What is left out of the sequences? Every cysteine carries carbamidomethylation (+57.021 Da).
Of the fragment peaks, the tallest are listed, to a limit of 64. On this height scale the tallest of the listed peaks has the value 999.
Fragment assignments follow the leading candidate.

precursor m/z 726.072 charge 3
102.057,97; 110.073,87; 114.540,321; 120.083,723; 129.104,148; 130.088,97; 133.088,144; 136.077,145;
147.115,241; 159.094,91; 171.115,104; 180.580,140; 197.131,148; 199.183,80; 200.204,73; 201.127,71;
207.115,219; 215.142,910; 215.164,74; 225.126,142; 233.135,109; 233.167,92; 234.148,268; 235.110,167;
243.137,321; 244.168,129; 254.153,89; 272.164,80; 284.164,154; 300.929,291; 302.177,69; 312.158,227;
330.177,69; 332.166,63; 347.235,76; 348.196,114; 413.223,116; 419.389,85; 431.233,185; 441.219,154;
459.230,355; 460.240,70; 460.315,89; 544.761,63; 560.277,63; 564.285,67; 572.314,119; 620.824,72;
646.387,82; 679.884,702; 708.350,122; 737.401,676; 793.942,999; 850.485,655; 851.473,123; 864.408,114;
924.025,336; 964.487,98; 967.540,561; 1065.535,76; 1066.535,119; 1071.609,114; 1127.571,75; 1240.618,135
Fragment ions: 147.115 y1; 234.148 y2; 347.235 y3; 460.315 y4; 646.387 y6; 1071.609 y10; 679.884 y12^2+; 737.401 y13^2+; 793.942 y14^2+; 850.485 y15^2+; 924.025 y16^2+; 967.540 y17^2+; 243.137 b2; 129.104 y1-H2O; 130.088 y1-NH3; 225.126 b2-H2O; 312.158 b3-H2O; 459.230 b4-H2O; 572.314 b5-H2O; 102.057 a1; 215.142 a2; 302.177 a3; 171.115 internal-LG; 201.127 internal-LS; 207.115 internal-SF-CO; 235.110 internal-SF; 348.196 internal-LSF; 120.083 imm F
Peptide: ELSFLLDMRPQSLGELLSK (prob. 99%)
Modifications: none | Formula: C97H162N24O30S | Theoretical neutral mass: 2175.1609 Da | Share of listed intensity explained: 68% | Backbone bonds with an ion: 12 of 18 | Taxon: Carnobacterium maltaromaticum | Precursor neutral mass: 2175.194 Da | Order not fixed by the main ion series: E1-L2, M8-R9, P10-L13, G14-E15

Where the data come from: Proteolytic enzyme: trypsin. Instrument: Q Exactive HF-X, HCD.